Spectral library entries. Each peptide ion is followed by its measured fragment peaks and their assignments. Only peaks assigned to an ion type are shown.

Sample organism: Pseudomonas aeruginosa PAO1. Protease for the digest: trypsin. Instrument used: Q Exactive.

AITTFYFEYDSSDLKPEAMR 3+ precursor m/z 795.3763
peak_mz 157.133 h 83 ion a2
peak_mz 175.119 h 23 ion y1
peak_mz 185.092 h 28 ion internal TT-H2O
peak_mz 185.128 h 42 ion b2
peak_mz 203.103 h 4 ion internal TT
peak_mz 221.129 h 4 ion internal TF-CO
peak_mz 249.123 h 19 ion internal TF
peak_mz 268.165 h 7 ion b3-H2O
peak_mz 277.118 h 18 ion internal FE
peak_mz 283.144 h 36 ion internal FY-CO
peak_mz 286.177 h 7 ion b3
peak_mz 311.139 h 27 ion internal FY
peak_mz 369.212 h 20 ion b4-H2O
peak_mz 377.195 h 10 ion y3
peak_mz 440.185 h 10 ion internal YFE
peak_mz 603.292 h 100 ion y5
peak_mz 731.386 h 21 ion y6
peak_mz 770.854 h 7 ion y13^2+
peak_mz 771.354 h 9 ion y13^2+ M+1
peak_mz 844.483 h 8 ion y7
peak_mz 925.905 h 10 ion y15^2+
peak_mz 926.413 h 15 ion y15^2+ M+1
peak_mz 926.917 h 23 ion y15^2+ M+2
peak_mz 1046.530 h 17 ion y9
peak_mz 1133.552 h 26 ion y10
peak_mz 1248.565 h 36 ion y11
peak_mz 1411.670 h 27 ion y12
peak_mz 1540.690 h 21 ion y13
Assignment confidence: near certain

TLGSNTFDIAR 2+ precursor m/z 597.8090
peak_mz 175.119 h 20 ion y1
peak_mz 187.144 h 100 ion a2
peak_mz 215.139 h 15 ion b2
peak_mz 359.240 h 22 ion y3
peak_mz 474.266 h 6 ion y4
peak_mz 621.338 h 7 ion y5
peak_mz 722.381 h 9 ion y6
peak_mz 836.430 h 7 ion y7
peak_mz 962.457 h 7 ion y9-H2O
peak_mz 980.475 h 76 ion y9
Assignment confidence: near certain

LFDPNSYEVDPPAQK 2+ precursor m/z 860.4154
peak_mz 212.103 h 8 ion internal PN
peak_mz 233.165 h 13 ion a2
peak_mz 258.145 h 1 ion y2-NH3
peak_mz 261.160 h 5 ion b2
peak_mz 266.151 h 1 ion internal PPA
peak_mz 281.126 h 2 ion internal PNS-H2O
peak_mz 293.112 h 2 ion internal YE
peak_mz 297.157 h 2 ion internal PAQ
peak_mz 299.135 h 7 ion internal PNS
peak_mz 346.209 h 2 ion y3
peak_mz 376.186 h 6 ion b3
peak_mz 394.209 h 5 ion internal PPAQ
peak_mz 414.161 h 2 ion internal DPNS
peak_mz 443.261 h 6 ion y4
peak_mz 540.314 h 100 ion y5
peak_mz 655.346 h 2 ion y6
peak_mz 672.829 h 2 ion y12^2+
peak_mz 883.447 h 3 ion y8
peak_mz 1344.632 h 6 ion y12
Assignment confidence: near certain